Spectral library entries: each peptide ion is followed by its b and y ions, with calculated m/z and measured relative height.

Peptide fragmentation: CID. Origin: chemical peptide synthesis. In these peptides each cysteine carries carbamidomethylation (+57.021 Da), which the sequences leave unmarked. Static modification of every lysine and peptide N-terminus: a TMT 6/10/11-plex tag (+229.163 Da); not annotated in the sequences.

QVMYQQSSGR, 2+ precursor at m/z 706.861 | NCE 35
  232.140|2 = y2+
  319.172|5 = y3+
  331.664|5 = y6++
  358.229|67 = b1+
  406.204|11 = y4+
  413.196|1 = y7++
  457.297|48 = b2+
  478.716|2 = y8++
  528.251|1 = y9++
  534.263|11 = y5+
  588.338|71 = b3+
  662.322|37 = y6+
  751.401|35 = b4+
  825.385|53 = y7+
  879.460|48 = b5+
  956.425|95 = y8+
  1007.518|31 = b6+
  1055.494|100 = y9+
  1094.550|17 = b7+
  1181.582|6 = b8+
  1238.604|16 = b9+

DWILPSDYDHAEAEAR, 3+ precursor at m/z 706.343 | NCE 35
  246.156|33 = y2+
  323.661|1 = y6++
  345.197|11 = b1+
  375.199|3 = y3+
  392.191|22 = y7++
  446.236|18 = y4+
  449.704|5 = y8++
  531.276|38 = b2+
  575.278|34 = y5+
  588.749|8 = y10++
  632.265|3 = y11++
  644.361|85 = b3+
  646.315|56 = y6+
  680.792|67 = y12++
  736.356|32 = b10++
  737.334|17 = y13++
  757.445|100 = b4+
  771.875|28 = b11++
  783.374|31 = y7+
  793.876|2 = y14++
  836.396|36 = b12++
  854.497|2 = b5+
  871.915|26 = b13++
  886.916|6 = y15++
  898.401|19 = y8+
  936.436|91 = b14++
  941.529|4 = b6+
  971.955|6 = b15++
  1056.556|31 = b7+
  1061.465|7 = y9+
  1176.492|4 = y10+
  1219.620|5 = b8+
  1263.524|3 = y11+
  1334.647|22 = b9+
  1360.576|15 = y12+

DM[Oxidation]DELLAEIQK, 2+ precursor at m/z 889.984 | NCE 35
  345.197|25 = b1+
  376.276|25 = y1+
  504.334|50 = y2+
  607.260|50 = b3+
  617.418|75 = y3+
  746.461|50 = y4+
  817.498|75 = y5+
  849.386|75 = b5+
  930.582|50 = y6+
  962.470|25 = b6+
  1043.666|25 = y7+
  1162.550|25 = b8+
  1172.709|100 = y8+

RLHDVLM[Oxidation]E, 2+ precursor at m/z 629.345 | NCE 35
  295.096|15 = y2+
  376.224|52 = b4++
  380.171|2 = y6++
  386.271|9 = b1+
  408.180|9 = y3+
  425.758|32 = b5++
  436.713|2 = y7++
  482.301|80 = b6++
  499.355|32 = b2+
  507.248|13 = y4+
  555.818|100 = b7++
  622.275|5 = y5+
  636.414|12 = b3+
  751.441|40 = b4+
  759.334|6 = y6+
  850.510|14 = b5+
  872.418|5 = y7+
  963.594|15 = b6+

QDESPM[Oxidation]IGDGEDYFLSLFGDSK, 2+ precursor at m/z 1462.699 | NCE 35
  463.308|25 = y2+
  473.256|19 = b2+
  578.335|2 = y3+
  602.298|15 = b3+
  635.356|12 = y4+
  689.330|24 = b4+
  782.425|16 = y5+
  786.383|2 = b5+
  895.509|11 = y6+
  933.419|6 = b6+
  982.541|38 = y7+
  996.494|1 = y16++
  1046.503|10 = b7+
  1095.625|16 = y8+
  1103.524|4 = b8+
  1162.054|1 = y19++
  1218.551|67 = b9+
  1226.575|1 = y20++
  1242.693|15 = y9+
  1275.572|1 = b10+
  1284.089|2 = y21++
  1404.615|8 = b11+
  1405.756|54 = y10+
  1519.642|21 = b12+
  1520.783|20 = y11+
  1649.826|2 = y12+
  1682.705|5 = b13+
  1706.848|100 = y13+
  1821.874|6 = y14+
  1829.774|5 = b14+
  1878.896|24 = y15+
  1942.858|6 = b15+
  1991.980|4 = y16+

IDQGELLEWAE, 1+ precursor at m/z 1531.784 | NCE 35
  458.281|17 = b2+
  586.340|10 = b3+
  643.361|6 = b4+
  772.404|30 = b5+
  885.488|42 = b6+
  998.572|44 = b7+
  1074.510|4 = y9+
  1127.615|100 = b8+
  1313.694|70 = b9+
  1384.731|51 = b10+

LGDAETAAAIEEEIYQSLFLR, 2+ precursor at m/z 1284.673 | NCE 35
  400.276|10 = b2+
  435.271|6 = y3+
  515.303|100 = b3+
  548.355|8 = y4+
  586.340|21 = b4+
  635.388|18 = y5+
  713.864|10 = y11++
  715.382|38 = b5+
  763.446|15 = y6+
  770.406|4 = y12++
  805.925|1 = y13++
  816.430|32 = b6+
  841.443|8 = y14++
  876.962|6 = y15++
  887.467|35 = b7+
  926.509|29 = y7+
  927.486|21 = y16++
  958.504|62 = b8+
  992.007|4 = y17++
  1027.526|6 = y18++
  1029.541|74 = b9+
  1039.594|38 = y8+
  1085.039|7 = y19++
  1113.550|7 = y20++
  1142.625|54 = b10+
  1168.636|24 = y9+
  1271.668|7 = b11+
  1297.679|17 = y10+
  1400.711|15 = b12+
  1426.721|47 = y11+
  1529.753|36 = b13+
  1539.805|32 = y12+
  1610.842|32 = y13+
  1642.837|22 = b14+
  1681.880|26 = y14+
  1752.917|19 = y15+
  1805.901|11 = b15+
  1853.964|17 = y16+
  1933.959|4 = b16+
  1983.007|12 = y17+

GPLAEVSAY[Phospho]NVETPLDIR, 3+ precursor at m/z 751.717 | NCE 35
  287.192|5 = b1+
  288.203|23 = y2+
  357.711|5 = y6++
  384.244|5 = b2+
  403.230|11 = y3+
  471.766|7 = y8++
  497.328|7 = b3+
  516.314|14 = y4+
  528.788|5 = y9++
  568.366|14 = b4+
  613.367|91 = y5+
  650.303|7 = y10++
  685.821|16 = y11++
  697.408|36 = b5+
  714.414|100 = y6+
  729.337|41 = y12++
  778.871|9 = y13++
  796.477|48 = b6+
  843.457|61 = y7+
  878.911|7 = y15++
  883.509|20 = b7+
  935.453|5 = y16++
  942.525|9 = y8+
  954.546|18 = b8+
  1056.568|7 = y9+
  1197.575|9 = b9+
  1299.598|5 = y10+
  1311.618|7 = b10+
  1410.687|2 = b11+
  1539.729|2 = b12+

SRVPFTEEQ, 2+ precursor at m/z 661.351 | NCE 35
  276.119|2 = y2+
  317.202|2 = b1+
  408.750|3 = b5++
  459.274|9 = b6++
  473.303|13 = b2+
  503.254|6 = y8++
  506.209|7 = y4+
  523.795|21 = b7++
  572.372|13 = b3+
  588.317|100 = b8++
  653.278|55 = y5+
  750.330|11 = y6+
  816.493|3 = b5+
  849.399|4 = y7+
  917.541|4 = b6+
  1005.500|2 = y8+
  1046.583|8 = b7+
  1175.626|10 = b8+

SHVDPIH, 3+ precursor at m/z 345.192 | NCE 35
  156.077|61 = y1+
  183.610|9 = y3++
  227.634|22 = b2++
  277.168|17 = b3++
  290.658|17 = y5++
  317.202|13 = b1+
  334.682|100 = b4++
  366.214|43 = y3+
  383.208|35 = b5++
  439.750|30 = b6++
  454.261|61 = b2+
  481.241|26 = y4+
  668.357|9 = b4+

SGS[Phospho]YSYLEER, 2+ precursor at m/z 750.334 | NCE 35
  304.162|58 = y2+
  317.202|4 = b1+
  374.224|6 = b2+
  433.204|12 = y3+
  541.222|3 = b3+
  546.288|22 = y4+
  704.285|6 = b4+
  709.352|52 = y5+
  791.317|4 = b5+
  796.384|21 = y6+
  954.381|6 = b6+
  959.447|100 = y7+
  1067.465|16 = b7+
  1126.445|2 = y8+
  1183.467|2 = y9+
  1196.507|39 = b8+
  1325.550|13 = b9+

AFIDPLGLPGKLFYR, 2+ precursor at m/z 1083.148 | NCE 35
  448.276|11 = b2+
  555.337|3 = y7++
  561.360|8 = b3+
  598.335|1 = y4+
  640.390|1 = y9++
  676.387|84 = b4+
  745.458|39 = y11++
  773.440|2 = b5+
  802.972|1 = y12++
  841.026|1 = b12++
  859.514|2 = y13++
  886.524|5 = b6+
  914.560|2 = b13++
  933.048|3 = y14++
  943.545|7 = b7+
  955.593|7 = y5+
  996.092|5 = b14++
  1012.614|3 = y6+
  1056.629|12 = b8+
  1109.667|29 = y7+
  1222.751|4 = y8+
  1279.772|10 = y9+
  1392.856|2 = y10+
  1489.909|100 = y11+
  1604.936|7 = y12+
  1718.020|2 = y13+
  1865.089|3 = y14+
  1991.177|2 = b14+

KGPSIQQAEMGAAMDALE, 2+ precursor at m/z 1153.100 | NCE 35
  587.428|8 = b1+
  644.450|2 = b2+
  699.411|19 = b9++
  764.932|12 = b10++
  777.345|2 = y8+
  793.442|14 = b11++
  828.534|27 = b4+
  864.479|41 = b13++
  908.385|2 = y9+
  930.000|14 = b14++
  941.618|7 = b5+
  987.513|100 = b15++
  1023.032|41 = b16++
  1069.677|8 = b6+
  1079.574|26 = b17++
  1108.465|1 = y11+
  1197.736|7 = b7+
  1268.773|7 = b8+
  1397.815|11 = b9+
  1528.856|8 = b10+
  1585.877|3 = b11+
  1656.914|5 = b12+
  1718.772|2 = y17+
  1727.951|2 = b13+